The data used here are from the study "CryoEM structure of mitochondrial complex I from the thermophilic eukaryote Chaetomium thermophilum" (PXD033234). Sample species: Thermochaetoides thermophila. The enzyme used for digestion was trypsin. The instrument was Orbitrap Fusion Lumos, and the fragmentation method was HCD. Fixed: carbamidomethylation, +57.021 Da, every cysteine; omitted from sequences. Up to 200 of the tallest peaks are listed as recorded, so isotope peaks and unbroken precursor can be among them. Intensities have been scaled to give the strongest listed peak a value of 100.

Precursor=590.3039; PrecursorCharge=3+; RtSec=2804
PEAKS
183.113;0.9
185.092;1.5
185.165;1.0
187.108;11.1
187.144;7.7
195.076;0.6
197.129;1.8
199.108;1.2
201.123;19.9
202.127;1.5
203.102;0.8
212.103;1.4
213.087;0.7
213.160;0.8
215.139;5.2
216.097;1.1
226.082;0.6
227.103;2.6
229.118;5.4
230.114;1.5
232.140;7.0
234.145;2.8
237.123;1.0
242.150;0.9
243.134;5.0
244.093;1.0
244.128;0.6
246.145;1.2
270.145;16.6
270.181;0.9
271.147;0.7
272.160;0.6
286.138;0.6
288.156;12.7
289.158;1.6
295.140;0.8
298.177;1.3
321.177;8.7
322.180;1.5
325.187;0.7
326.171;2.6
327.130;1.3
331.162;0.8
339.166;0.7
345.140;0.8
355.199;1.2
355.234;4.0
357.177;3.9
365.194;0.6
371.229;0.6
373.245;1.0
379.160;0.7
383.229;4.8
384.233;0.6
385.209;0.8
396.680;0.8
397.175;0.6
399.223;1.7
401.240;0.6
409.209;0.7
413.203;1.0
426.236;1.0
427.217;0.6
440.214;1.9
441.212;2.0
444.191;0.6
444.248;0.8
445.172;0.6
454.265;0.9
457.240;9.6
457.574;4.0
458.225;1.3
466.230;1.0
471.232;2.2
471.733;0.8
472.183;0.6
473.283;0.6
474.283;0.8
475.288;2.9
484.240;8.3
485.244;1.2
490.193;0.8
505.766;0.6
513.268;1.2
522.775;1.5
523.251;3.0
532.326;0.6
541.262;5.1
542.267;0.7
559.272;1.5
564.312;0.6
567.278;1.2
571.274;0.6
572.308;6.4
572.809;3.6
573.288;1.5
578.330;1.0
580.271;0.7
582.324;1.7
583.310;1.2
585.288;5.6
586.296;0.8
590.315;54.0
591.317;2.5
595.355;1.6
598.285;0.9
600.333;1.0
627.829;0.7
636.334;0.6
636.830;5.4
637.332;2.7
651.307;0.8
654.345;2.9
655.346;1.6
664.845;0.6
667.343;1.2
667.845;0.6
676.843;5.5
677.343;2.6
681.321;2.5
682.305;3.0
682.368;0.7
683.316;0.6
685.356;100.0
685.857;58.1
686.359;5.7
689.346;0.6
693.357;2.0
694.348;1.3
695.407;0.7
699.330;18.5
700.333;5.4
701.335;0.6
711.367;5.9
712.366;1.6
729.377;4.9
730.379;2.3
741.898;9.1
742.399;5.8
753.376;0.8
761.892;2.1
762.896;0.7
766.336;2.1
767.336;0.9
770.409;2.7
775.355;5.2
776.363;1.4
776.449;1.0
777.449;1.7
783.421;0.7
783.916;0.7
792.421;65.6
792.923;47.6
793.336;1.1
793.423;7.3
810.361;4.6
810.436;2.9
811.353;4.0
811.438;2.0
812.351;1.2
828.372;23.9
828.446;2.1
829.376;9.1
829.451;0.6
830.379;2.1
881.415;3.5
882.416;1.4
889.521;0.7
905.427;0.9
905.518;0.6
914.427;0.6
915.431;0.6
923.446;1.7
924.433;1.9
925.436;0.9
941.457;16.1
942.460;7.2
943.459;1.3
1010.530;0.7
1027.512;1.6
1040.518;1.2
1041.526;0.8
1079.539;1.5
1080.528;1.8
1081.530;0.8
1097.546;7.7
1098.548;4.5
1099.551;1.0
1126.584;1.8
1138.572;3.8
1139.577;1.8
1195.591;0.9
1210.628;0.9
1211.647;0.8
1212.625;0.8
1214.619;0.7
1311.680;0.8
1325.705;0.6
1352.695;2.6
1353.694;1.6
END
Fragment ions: a2+ 201.12, a2+ M+1 202.13, b2+ 229.12, y2+ 234.15, internal-IGV 270.18, internal-TIG 272.16, y3+ 321.18, y3+ M+1 322.18, internal-ENT-H2O 327.13, internal-QTT 331.16, b3-H2O+ 339.17, internal-ENT 345.14, b3+ 357.18, internal-TIGV 371.23, internal-NTY 379.16, internal-GVLE 399.22, b4-H2O+ 440.21, internal-LQTT 444.25, b4+ 458.23, y4-H2O+ 466.23, y8++ 471.23, y8++ M+1 471.73, y4+ 484.24, y4+ M+1 485.24, b5-H2O+ 541.26, b5-H2O+ M+1 542.27, b5+ 559.27, y5-H2O+ 567.28, y5+ 585.29, y5+ M+1 586.30, b6-H2O+ 654.35, b6-H2O+ M+1 655.35, y6-H2O+ 681.32, y6-NH3+ 682.31, y6+ 699.33, y6+ M+1 700.33, y6+ M+2 701.34, b7-H2O+ 711.37, b7-H2O+ M+1 712.37, b7+ 729.38, b7+ M+1 730.38, y14-H2O++ 761.89, y7-H2O+ 810.36, b8-H2O+ 810.44, y7-NH3+ 811.35, b8-H2O+ M+1 811.44, y7-NH3+ M+1 812.35, y7+ 828.37, b8+ 828.45, y7+ M+1 829.38, b8+ M+1 829.45, y7+ M+2 830.38, y8-H2O+ 923.45, y8-NH3+ 924.43, y8-NH3+ M+1 925.44, y8+ 941.46, y8+ M+1 942.46, y8+ M+2 943.46, y9+ 1040.52, y9+ M+1 1041.53, y10-H2O+ 1079.54, y10-NH3+ 1080.53, y10-NH3+ M+1 1081.53, y10+ 1097.55, y10+ M+1 1098.55, y10+ M+2 1099.55, y11+ 1210.63, y12+ 1311.68
Peptide matches:
* DLQTTIGVLENTYSSK, probability 0.99
Modifications: none
Monoisotopic mass: 1767.8891 Da
Backbone bonds with an ion: 13 of 15
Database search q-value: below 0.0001
Species: Chaetomium thermophilum
Residues whose order the peaks leave open: D1-L2, S15-K16